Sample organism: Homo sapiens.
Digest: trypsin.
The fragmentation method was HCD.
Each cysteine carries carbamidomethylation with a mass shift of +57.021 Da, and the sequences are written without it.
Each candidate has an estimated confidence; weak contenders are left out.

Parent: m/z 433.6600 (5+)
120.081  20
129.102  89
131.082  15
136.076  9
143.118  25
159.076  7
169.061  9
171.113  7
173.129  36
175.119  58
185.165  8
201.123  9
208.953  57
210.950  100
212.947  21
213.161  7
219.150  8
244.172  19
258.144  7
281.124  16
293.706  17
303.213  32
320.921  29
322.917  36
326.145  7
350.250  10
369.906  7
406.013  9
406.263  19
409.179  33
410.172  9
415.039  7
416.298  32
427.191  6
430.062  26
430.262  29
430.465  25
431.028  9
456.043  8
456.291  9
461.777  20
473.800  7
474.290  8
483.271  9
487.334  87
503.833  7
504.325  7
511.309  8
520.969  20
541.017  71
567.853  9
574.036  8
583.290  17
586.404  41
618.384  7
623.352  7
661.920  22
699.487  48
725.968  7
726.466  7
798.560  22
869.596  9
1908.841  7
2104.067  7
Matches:
1. QGSATVGLKSKTHAVLVALKR (90%)
PTMs: none | Formula: C95H170N30O27 | Theoretical neutral mass: 2163.2852 Da | Mass error: -9.9 ppm | Intensity explained: 55% | Bond coverage: 14 of 20 | Taxon: Homo sapiens | Observed mass: 2163.264 Da | Residues whose order the peaks leave open: Q1-T5, G7-L8, S10-K11
Peak identities:
* 131.082 = internal-SA-CO
* 143.118 = internal-GL-CO
* 159.076 = internal-SA
* 169.061 = b(2)-NH3
* 171.113 = internal-GL
* 173.129 = internal-TV-CO
* 175.119 = y(1)
* 185.165 = internal-VL-CO
* 201.123 = internal-TV
* 213.161 = internal-VL
* 244.172 = y(4)(2+)
* 258.144 = internal-TVG
* 293.706 = y(5)(2+)
* 303.213 = y(2)
* 326.145 = b(4)-H2O
* 350.250 = y(6)(2+)
* 369.906 = y(10)(3+)
* 416.298 = y(3)
* 427.191 = b(5)-H2O
* 430.062 = prec-H2O(5+)
* 430.262 = prec-NH3(5+)
* 430.465 = prec-NH3(5+) iso1
* 487.334 = y(4)
* 503.833 = y(9)(2+)
* 541.017 = y(15)(3+)
* 574.036 = y(16)(3+)
* 583.290 = b(7)-H2O
* 586.404 = y(5)
* 661.920 = y(12)(2+)
* 699.487 = y(6)
* 725.968 = y(13)(2+)
* 726.466 = y(13)(2+) iso1
* 798.560 = y(7)
* 869.596 = y(8)